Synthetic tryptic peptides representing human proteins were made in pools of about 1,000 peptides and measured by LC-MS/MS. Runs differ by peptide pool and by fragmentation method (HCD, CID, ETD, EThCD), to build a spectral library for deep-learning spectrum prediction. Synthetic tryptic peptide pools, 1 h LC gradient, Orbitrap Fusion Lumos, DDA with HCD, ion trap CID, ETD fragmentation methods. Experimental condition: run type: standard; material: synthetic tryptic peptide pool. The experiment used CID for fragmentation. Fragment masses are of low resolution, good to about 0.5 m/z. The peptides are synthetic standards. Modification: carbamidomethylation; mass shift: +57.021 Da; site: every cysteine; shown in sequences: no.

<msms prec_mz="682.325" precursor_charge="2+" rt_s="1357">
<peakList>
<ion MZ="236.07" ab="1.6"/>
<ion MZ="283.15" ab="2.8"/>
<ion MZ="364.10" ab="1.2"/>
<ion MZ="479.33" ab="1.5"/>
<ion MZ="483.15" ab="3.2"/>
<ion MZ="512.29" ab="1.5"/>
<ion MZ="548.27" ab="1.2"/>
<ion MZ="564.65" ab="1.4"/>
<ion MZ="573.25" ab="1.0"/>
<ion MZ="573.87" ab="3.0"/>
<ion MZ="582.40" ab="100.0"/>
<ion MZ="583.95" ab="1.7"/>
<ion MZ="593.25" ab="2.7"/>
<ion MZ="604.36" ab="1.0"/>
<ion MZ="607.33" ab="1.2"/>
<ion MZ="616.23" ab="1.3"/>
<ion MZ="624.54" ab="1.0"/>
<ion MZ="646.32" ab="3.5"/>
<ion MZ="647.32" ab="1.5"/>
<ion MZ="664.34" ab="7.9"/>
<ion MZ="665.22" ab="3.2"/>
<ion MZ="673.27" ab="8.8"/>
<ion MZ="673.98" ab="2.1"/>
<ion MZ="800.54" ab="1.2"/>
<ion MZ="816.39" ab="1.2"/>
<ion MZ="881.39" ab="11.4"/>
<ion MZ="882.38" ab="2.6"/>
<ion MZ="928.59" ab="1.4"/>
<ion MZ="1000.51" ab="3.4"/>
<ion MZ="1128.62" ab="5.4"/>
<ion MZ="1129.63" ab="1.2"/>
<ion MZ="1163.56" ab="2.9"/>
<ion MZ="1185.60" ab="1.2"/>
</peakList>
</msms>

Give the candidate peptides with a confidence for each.
#1 AEPGQPVHALQGC: firm

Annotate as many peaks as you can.
236.07 y_2, 364.10 y_3, 483.15 b_5, 548.27 y_5, 582.40 y_11^2+, 593.25 b_12^2+, 673.27 precursor-H2O^2+, 816.39 b_8, 881.39 y_8, 882.38 y_8 iso1, 1000.51 b_10, 1128.62 b_11, 1129.63 b_11 iso1, 1163.56 y_11, 1185.60 b_12

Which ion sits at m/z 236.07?
You are looking at y_2 at m/z 236.07, which corresponds to the last 2 residues (GC), charge 1+.

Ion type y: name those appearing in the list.
y2, y3, y5, y8 and y11.

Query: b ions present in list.
b5, b8, b10, b11 and b12.